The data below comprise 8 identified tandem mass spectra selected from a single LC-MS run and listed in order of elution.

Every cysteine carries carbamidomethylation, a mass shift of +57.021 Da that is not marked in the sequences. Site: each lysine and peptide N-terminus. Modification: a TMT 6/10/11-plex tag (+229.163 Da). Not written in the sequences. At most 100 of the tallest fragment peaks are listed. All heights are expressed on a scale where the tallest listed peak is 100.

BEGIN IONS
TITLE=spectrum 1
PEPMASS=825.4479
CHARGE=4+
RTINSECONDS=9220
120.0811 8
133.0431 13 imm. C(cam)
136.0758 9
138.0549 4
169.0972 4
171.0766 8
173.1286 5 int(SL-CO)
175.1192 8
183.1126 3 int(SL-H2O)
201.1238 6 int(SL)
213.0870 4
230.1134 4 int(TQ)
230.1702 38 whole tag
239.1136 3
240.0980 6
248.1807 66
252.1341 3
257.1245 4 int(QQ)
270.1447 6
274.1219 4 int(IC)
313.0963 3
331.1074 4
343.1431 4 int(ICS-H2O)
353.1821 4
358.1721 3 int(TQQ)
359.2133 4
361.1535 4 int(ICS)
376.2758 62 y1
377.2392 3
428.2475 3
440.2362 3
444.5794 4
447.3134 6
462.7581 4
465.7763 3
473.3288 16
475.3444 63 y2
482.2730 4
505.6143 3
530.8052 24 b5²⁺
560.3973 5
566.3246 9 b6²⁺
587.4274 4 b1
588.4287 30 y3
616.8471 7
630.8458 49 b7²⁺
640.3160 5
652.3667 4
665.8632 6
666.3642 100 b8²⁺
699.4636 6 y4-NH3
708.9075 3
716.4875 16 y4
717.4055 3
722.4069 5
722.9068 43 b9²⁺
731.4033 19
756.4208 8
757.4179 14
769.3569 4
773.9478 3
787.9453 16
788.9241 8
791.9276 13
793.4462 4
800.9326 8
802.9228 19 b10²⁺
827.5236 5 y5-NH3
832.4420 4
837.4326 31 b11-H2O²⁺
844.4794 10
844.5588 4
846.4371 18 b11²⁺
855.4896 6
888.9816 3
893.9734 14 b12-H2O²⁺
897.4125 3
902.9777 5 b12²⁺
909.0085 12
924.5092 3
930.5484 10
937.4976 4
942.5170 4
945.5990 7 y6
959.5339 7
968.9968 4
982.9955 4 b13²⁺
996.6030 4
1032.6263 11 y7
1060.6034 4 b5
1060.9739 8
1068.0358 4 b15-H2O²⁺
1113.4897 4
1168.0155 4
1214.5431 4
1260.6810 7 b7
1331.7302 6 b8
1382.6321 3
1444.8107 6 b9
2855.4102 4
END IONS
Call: KTQEDAEAICSLCTSLSTQQIVK at M+1
Match confidence: 99%
Chemical formula: C131[13C]12H244N33[15N]3O47S2
Calculated mass: 3296.7565 Da
Measured neutral mass: 3297.762 Da (M+1 peak)

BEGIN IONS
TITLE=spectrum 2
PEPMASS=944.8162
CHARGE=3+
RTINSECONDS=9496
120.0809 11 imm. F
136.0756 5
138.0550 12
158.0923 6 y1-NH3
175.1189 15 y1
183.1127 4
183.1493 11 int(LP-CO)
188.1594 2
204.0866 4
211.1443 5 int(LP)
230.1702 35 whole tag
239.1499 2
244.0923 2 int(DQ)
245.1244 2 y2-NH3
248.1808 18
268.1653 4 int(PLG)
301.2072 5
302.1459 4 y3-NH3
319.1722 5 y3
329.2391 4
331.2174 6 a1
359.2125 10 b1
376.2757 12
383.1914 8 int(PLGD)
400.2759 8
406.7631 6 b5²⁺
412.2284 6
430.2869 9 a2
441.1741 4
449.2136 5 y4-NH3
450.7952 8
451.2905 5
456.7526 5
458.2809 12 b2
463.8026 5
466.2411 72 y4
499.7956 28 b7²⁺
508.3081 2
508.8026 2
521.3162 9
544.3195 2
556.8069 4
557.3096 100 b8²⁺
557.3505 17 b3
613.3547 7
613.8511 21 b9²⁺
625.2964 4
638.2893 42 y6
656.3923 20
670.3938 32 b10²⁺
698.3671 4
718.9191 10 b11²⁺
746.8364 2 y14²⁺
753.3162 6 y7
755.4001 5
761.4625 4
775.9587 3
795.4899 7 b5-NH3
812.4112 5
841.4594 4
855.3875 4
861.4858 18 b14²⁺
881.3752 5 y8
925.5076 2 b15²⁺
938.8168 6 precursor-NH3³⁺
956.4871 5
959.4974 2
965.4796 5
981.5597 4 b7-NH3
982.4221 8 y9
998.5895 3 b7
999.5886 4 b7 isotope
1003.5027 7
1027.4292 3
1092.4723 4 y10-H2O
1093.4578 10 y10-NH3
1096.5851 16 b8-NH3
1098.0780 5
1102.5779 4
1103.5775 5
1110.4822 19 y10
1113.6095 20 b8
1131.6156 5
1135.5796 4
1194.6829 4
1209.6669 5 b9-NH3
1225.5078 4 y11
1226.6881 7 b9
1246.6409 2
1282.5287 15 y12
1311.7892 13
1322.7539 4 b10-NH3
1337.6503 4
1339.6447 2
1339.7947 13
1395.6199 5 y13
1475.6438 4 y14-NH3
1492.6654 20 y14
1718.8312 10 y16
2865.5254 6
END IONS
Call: EVVVRADDLLPLGDQTQDGDFGSR at M+1
Match confidence: 99%
Chemical formula: C118[13C]4H196N33[15N]O43
Calculated mass: 2830.4300 Da
Measured neutral mass: 2831.427 Da (M+1 peak)

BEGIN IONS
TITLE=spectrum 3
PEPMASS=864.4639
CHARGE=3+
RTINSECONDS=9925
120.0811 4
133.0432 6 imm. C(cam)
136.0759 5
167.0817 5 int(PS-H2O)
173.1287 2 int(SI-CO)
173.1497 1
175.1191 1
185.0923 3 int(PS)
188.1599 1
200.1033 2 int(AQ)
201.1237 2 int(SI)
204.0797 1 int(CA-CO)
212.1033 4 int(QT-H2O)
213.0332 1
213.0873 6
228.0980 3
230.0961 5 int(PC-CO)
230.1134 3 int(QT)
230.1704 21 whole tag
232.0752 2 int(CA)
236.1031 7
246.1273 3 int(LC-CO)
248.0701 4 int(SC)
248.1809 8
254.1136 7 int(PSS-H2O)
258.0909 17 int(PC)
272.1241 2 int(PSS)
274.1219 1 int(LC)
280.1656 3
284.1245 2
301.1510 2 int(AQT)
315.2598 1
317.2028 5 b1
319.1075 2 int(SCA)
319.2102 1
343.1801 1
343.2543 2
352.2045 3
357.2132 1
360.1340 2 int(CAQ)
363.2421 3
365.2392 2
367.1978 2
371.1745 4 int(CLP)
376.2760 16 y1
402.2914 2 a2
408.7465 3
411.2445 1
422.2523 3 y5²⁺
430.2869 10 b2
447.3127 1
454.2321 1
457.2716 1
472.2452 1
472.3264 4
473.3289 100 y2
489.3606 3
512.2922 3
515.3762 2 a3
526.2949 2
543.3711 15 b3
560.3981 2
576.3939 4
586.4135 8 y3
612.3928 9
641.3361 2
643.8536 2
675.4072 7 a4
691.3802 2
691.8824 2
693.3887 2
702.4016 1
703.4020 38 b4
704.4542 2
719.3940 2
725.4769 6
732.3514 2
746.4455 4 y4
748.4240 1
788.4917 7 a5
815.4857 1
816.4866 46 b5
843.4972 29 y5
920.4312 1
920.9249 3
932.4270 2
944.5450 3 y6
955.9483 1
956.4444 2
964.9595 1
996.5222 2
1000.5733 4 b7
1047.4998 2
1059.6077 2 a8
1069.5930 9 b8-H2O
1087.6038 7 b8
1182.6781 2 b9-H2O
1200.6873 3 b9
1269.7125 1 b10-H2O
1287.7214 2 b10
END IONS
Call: SLLCLPSSISCAQTPCIPK at M+1
Match confidence: 98%
Chemical formula: C106[13C]8H194N26[15N]2O33S3
Calculated mass: 2589.3734 Da
Measured neutral mass: 2590.370 Da (M+1 peak)

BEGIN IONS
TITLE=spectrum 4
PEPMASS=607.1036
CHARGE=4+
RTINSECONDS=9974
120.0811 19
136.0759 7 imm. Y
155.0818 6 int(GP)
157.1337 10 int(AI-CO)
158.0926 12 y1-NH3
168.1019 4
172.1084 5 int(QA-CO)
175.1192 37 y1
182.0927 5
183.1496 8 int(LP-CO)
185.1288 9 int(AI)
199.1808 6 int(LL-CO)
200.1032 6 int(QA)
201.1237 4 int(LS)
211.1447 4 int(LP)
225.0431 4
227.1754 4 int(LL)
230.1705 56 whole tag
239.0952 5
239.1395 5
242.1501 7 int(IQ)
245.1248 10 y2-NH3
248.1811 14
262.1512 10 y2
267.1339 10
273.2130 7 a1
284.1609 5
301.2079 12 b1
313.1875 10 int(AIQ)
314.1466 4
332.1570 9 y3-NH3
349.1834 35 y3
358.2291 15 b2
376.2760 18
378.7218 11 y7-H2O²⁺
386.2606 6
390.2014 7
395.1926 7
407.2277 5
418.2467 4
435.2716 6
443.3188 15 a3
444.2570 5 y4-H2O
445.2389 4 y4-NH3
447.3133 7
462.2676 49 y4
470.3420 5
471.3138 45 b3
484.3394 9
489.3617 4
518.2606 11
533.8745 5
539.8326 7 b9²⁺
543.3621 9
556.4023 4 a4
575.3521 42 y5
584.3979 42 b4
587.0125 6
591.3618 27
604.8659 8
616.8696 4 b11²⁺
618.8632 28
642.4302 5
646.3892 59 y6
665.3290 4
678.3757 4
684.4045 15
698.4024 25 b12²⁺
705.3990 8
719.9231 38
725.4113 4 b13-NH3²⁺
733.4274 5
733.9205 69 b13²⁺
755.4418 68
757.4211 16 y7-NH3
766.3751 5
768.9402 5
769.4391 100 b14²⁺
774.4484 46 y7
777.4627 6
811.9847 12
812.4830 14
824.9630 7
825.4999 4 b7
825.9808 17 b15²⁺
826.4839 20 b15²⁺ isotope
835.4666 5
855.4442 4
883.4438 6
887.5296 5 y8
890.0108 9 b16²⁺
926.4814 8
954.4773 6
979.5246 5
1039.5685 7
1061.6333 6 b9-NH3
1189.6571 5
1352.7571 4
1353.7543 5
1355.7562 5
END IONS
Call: AGLLPSGPRPGYAAIQALLSSR at M+1
Match confidence: 99%
Chemical formula: C106[13C]4H183N30[15N]O30
Calculated mass: 2423.3852 Da
Measured neutral mass: 2424.385 Da (M+1 peak)

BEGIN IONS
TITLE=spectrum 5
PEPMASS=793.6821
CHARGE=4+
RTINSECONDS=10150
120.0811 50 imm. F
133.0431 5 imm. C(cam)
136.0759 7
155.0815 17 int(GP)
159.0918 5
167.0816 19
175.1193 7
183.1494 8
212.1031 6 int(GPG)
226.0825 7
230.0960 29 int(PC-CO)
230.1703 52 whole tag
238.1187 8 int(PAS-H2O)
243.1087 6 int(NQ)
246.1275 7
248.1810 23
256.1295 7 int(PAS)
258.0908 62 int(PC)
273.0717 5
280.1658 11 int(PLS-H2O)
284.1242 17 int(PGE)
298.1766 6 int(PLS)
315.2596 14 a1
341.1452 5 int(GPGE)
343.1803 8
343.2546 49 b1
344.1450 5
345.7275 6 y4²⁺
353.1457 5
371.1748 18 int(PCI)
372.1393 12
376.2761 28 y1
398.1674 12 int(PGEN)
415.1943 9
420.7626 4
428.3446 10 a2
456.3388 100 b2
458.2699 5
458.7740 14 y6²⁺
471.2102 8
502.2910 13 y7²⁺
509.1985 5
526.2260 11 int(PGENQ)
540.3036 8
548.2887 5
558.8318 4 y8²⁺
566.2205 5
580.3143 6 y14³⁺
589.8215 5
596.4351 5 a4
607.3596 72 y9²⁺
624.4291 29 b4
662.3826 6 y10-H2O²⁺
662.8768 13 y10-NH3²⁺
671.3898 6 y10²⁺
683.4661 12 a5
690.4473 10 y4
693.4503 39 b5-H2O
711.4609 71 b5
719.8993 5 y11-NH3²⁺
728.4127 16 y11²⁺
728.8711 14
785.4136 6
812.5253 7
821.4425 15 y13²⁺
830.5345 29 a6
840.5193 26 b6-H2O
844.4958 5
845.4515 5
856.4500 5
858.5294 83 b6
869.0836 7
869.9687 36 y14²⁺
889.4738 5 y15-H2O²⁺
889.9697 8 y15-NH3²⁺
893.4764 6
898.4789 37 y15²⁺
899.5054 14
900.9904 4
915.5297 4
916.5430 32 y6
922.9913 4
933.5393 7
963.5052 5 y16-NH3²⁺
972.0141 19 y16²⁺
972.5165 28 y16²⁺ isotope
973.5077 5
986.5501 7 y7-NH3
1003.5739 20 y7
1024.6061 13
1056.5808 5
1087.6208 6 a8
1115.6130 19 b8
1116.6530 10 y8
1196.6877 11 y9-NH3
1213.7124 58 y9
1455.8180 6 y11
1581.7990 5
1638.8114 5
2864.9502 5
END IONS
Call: LLPASFPCIFGPGENQPLSPEASRK at M+1
Match confidence: 99%
Chemical formula: C138[13C]8H230N34[15N]2O40S
Calculated mass: 3169.7000 Da
Measured neutral mass: 3170.699 Da (M+1 peak)

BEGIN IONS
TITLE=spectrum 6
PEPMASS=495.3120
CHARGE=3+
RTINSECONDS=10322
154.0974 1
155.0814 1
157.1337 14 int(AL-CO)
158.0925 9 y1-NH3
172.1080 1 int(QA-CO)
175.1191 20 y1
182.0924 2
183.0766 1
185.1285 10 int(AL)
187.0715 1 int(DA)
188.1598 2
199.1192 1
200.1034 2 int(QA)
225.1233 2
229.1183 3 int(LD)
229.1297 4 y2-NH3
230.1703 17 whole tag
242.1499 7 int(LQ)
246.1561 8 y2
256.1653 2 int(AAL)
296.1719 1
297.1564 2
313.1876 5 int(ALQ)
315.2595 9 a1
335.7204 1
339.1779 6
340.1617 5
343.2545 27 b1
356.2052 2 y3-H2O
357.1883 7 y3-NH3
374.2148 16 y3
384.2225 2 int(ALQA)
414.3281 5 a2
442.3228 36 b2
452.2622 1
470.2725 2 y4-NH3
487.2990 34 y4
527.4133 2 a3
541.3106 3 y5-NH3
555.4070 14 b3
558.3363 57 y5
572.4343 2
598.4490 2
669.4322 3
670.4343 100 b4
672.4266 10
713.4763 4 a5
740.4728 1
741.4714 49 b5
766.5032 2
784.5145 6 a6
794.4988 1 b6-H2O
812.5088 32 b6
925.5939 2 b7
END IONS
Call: LVLDAALALQAR at M+1
Match confidence: 99%
Chemical formula: C64[13C]4H120N17[15N]O18
Calculated mass: 1481.9133 Da
Measured neutral mass: 1482.914 Da (M+1 peak)

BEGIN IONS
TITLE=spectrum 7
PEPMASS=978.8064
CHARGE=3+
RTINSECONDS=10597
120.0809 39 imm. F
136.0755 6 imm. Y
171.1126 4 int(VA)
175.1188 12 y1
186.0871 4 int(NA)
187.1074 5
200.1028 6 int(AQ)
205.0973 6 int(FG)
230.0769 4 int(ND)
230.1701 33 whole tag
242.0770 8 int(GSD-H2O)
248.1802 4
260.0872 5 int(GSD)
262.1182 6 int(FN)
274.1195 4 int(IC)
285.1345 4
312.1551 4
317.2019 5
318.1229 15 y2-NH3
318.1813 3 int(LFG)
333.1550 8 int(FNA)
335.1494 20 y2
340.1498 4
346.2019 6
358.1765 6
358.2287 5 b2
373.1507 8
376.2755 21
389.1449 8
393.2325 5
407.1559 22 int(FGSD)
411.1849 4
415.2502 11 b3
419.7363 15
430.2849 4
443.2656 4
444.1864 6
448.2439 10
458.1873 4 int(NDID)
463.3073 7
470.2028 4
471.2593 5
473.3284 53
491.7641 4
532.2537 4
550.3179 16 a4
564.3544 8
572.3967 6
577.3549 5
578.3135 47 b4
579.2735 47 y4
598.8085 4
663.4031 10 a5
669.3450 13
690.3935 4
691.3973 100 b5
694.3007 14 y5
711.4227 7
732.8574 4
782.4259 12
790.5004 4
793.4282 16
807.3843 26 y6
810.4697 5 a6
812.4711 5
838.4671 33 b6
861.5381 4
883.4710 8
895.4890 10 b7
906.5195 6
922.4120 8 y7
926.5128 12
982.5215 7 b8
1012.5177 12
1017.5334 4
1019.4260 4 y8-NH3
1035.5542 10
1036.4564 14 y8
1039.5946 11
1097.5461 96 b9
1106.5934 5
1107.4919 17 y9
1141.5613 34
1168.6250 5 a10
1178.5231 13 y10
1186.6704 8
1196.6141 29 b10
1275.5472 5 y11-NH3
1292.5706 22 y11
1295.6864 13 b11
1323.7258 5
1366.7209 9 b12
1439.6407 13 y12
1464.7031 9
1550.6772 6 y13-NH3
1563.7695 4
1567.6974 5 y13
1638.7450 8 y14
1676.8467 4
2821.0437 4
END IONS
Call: GAGYLFGSDVVAQFNAANDIDMICR at M+1
Match confidence: 99%
Chemical formula: C125[13C]4H198N33[15N]O40S2
Calculated mass: 2932.4051 Da
Measured neutral mass: 2933.397 Da (M+1 peak)

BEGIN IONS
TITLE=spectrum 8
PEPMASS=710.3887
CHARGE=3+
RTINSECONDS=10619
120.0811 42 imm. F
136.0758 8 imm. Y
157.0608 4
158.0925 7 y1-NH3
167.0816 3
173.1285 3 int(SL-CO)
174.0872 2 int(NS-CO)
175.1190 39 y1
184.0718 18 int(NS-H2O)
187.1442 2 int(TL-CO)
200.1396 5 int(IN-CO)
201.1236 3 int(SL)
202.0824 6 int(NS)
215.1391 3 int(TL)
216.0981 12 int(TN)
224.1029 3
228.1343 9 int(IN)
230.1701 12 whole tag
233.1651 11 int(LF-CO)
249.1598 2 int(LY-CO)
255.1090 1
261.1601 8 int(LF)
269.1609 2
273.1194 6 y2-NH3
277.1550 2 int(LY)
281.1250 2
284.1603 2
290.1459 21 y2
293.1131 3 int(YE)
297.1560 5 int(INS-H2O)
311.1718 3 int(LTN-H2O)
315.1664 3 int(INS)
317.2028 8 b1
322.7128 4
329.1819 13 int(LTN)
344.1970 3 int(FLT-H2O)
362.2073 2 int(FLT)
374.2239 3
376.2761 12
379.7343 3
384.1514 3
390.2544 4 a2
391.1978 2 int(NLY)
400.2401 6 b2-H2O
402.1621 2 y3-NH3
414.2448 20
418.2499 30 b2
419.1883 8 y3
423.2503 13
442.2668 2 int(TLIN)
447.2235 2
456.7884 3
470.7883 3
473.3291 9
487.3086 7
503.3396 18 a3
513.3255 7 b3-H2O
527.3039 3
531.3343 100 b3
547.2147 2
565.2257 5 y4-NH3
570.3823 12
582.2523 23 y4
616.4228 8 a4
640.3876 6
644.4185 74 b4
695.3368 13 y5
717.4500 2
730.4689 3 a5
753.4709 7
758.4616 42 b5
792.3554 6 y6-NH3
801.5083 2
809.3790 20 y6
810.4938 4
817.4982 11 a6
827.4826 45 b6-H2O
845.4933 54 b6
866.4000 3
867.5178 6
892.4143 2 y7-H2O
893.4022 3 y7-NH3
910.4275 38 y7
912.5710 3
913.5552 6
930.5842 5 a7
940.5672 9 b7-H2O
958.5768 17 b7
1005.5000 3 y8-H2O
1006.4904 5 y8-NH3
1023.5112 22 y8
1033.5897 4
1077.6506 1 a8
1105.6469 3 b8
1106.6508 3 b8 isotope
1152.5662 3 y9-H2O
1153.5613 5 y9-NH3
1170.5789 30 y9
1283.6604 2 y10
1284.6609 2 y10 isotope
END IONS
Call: STLINSLFLTNLYEDR at M+1
Match confidence: 99%
Chemical formula: C93[13C]4H155N22[15N]O30
Calculated mass: 2127.1415 Da
Measured neutral mass: 2128.144 Da (M+1 peak)

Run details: Taxon: Homo sapiens. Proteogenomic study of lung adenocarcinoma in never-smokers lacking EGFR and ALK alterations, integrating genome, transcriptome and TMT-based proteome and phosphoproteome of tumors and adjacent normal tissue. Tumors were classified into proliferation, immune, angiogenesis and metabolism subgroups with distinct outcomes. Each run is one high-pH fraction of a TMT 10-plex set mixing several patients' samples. Sample details: material: lung tissue; clinical group: never-smoker lung adenocarcinoma without EGFR or ALK alteration; extract: tryptic peptides, high-pH reversed-phase fraction, global proteome; fraction: 1. Protein digestion was performed with trypsin. Acquisition details: instrument Q Exactive, fragmentation HCD.